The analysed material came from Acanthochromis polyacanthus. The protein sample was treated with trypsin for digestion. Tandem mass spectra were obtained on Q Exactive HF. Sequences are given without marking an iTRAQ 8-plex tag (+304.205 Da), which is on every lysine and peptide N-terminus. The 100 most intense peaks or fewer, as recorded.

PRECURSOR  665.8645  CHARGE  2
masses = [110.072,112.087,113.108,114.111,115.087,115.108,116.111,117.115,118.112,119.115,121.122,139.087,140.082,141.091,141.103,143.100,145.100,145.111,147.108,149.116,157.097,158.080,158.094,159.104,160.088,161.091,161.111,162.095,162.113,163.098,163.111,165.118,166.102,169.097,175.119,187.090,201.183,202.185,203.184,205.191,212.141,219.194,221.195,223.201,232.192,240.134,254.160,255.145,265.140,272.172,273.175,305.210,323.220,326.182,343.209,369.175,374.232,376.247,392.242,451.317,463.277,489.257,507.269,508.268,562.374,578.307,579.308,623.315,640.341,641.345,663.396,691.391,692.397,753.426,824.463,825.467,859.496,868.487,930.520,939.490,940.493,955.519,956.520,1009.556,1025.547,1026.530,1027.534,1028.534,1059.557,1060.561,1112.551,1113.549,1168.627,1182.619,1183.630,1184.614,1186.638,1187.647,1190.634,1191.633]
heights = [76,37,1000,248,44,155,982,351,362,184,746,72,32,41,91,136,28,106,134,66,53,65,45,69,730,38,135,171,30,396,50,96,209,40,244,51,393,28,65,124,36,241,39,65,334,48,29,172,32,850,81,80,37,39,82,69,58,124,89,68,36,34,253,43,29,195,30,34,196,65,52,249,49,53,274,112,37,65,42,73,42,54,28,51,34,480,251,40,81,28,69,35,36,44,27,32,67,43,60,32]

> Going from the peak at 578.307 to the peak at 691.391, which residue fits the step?
Taking the difference yields 113.084, in agreement with leucine or isoleucine (L/I), residue mass 113.084.

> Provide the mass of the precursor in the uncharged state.
It comes to 1329.714 Da, via (m/z − 1.00728) × 2.

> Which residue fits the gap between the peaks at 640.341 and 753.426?
That is a gap of 113.085, so it matches leucine or isoleucine (L/I) (residue mass 113.084).

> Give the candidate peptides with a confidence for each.
1) SDALPAAEPR: 0.99

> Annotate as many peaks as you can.
* 113.108 = reporter
* 116.111 = reporter
* 272.172 = y2+
* 121.122 = reporter
* 118.112 = reporter
* 117.115 = reporter
* 824.463 = y8+
* 507.269 = b2+
* 691.391 = b4+
* 114.111 = reporter
* 175.119 = y1+
* 640.341 = y6+
* 578.307 = b3+
* 119.115 = reporter
* 255.145 = y2-NH3+
* 115.108 = reporter
* 825.467 = y8+ iso1
* 392.242 = b1+
* 273.175 = y2+ iso1
* 1059.557 = b8+
* 305.210 = cleaved tag
* 939.490 = y9+
* 369.175 = int(PAAE)
* 641.345 = y6+ iso1
* 753.426 = y7+
* 663.396 = a4+
* 692.397 = b4+ iso1
* 240.134 = int(PAA)
* 158.094 = y1-NH3+
* 508.268 = b2+ iso1
* 940.493 = y9+ iso1
* 930.520 = b7+
* 112.087 = imm R-NH3
* 623.315 = y6-NH3+
* 489.257 = b2-H2O+
* 579.308 = b3+ iso1
* 254.160 = y2-H2O+
* 1060.561 = b8+ iso1

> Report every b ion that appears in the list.
b1, b2, b3, b4, b7 and b8.

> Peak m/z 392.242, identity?
m/z: 392.242 | Ion: b1+ | Description: the first residue (S), charge 1+

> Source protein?
Reticulon (A0A3Q1GVS2), residues 139 to 148; the same sequence is also encoded elsewhere (other genes: 4).